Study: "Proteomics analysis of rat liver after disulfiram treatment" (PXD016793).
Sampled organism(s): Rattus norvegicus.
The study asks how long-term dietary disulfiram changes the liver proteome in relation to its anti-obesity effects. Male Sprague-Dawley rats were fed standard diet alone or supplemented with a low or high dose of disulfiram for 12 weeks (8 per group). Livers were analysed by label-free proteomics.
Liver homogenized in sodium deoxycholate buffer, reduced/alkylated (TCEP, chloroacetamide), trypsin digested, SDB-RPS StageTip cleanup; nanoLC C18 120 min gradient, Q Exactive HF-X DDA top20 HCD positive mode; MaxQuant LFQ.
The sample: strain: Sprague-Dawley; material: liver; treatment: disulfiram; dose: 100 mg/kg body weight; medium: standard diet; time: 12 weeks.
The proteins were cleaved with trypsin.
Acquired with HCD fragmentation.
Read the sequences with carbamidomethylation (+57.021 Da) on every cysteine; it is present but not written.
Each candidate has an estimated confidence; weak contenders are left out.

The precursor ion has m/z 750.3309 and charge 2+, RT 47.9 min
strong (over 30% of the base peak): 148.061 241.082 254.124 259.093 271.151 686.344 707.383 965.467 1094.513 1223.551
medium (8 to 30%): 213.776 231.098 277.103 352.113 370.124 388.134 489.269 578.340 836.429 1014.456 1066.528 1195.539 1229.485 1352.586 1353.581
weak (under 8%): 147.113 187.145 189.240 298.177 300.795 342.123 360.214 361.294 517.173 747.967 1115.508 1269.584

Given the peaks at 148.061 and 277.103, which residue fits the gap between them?
Observed 129.042, residue mass 129.043, matched to glutamate (E).

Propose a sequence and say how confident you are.
1) NRPPLEEEEEEE (99%)

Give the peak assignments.
148.061 y1, 254.124 b2-NH3, 259.093 y2-H2O, 271.151 b2, 277.103 y2, 388.134 y3-H2O, 517.173 y4-H2O, 578.340 b5, 707.383 b6, 836.429 b7, 965.467 b8, 1094.513 b9, 1223.551 b10, 1352.586 b11, 1353.581 b11 isotope